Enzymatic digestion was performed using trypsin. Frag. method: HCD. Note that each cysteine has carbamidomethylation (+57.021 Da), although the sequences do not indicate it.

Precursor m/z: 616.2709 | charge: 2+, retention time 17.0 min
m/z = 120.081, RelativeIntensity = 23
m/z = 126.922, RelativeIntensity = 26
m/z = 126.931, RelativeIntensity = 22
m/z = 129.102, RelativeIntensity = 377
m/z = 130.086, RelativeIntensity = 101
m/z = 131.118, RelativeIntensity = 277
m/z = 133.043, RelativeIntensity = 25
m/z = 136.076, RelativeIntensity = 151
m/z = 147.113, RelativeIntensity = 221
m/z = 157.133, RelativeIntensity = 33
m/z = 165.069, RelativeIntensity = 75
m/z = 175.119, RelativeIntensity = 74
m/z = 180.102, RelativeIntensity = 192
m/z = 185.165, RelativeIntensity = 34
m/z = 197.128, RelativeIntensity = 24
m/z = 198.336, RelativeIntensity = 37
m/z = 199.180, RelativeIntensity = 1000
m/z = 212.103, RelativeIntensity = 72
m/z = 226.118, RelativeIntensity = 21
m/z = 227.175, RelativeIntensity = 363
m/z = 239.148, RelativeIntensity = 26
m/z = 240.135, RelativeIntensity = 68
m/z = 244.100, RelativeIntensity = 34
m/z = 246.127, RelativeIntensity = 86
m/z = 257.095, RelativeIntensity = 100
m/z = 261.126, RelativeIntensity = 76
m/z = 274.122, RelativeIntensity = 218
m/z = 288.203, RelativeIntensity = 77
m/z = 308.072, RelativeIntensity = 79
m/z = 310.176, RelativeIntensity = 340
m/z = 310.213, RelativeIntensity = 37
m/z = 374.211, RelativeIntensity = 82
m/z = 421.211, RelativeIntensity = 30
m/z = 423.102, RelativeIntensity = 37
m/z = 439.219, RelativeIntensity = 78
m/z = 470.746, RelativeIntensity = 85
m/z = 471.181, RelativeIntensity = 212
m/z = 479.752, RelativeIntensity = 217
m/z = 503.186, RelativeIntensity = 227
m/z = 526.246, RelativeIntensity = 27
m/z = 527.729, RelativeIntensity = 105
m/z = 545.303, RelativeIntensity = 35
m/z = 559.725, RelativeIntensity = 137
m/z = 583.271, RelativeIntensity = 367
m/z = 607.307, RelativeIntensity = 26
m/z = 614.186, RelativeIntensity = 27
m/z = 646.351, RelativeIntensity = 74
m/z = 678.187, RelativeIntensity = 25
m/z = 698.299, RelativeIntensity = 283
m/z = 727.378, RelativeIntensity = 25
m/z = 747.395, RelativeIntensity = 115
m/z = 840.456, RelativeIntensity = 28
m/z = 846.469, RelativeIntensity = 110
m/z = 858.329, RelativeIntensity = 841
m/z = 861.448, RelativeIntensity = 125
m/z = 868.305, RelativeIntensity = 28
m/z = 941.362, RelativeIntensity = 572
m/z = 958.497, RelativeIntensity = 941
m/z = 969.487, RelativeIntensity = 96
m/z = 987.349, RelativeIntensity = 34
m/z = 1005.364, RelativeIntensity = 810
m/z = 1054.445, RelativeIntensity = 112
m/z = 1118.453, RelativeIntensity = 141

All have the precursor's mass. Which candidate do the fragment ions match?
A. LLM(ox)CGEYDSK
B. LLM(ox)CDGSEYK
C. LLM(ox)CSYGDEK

Candidate B: LLM(ox)CDGSEYK. How many b and y ions match? 9 for A, 13 for B and 9 for C.

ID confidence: 99%
Interpreted peaks: 129.10 (y1-H2O) | 130.09 (y1-NH3) | 133.04 (immonium C(cam)) | 136.08 (immonium Y) | 147.11 (y1) | 199.18 (a2) | 227.18 (b2) | 261.13 (internal-LM(ox)) | 308.07 (internal-M(ox)C) | 310.18 (y2) | 310.21 (b3-CH4SO) | 374.21 (b3) | 421.21 (y3-H2O) | 423.10 (internal-M(ox)CD) | 439.22 (y3) | 503.19 (y8²⁺) | 526.25 (y4) | 527.73 (y9-CH4SO²⁺) | 559.73 (y9²⁺) | 583.27 (y5) | 698.30 (y6) | 858.33 (y7) | 941.36 (y8-CH4SO) | 987.35 (y8-H2O) | 1005.36 (y8) | 1054.45 (y9-CH4SO) | 1118.45 (y9)